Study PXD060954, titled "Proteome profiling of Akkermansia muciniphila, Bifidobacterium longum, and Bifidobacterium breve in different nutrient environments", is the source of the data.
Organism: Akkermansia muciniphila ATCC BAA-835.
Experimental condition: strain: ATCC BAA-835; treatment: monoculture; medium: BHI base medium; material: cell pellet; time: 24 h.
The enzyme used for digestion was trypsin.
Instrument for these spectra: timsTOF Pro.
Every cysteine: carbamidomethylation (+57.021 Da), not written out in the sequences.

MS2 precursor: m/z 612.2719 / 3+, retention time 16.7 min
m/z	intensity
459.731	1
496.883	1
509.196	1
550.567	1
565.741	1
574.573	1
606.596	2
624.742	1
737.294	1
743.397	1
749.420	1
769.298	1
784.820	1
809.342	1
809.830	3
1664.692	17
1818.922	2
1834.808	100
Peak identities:
  1664.692 y13
  509.196 b8(2+)
  565.741 b9(2+)
  809.342 b13(2+)
  606.596 p-17(3+)
  1834.808 p
Suggested sequence: GLPWHCVELTEEQAK, carrying a calcium ion in place of two protons (+37.947 Da) at an undetermined site (possible, 40%); else anything else (possible, 60%)
Neutral mass: 1833.794 Da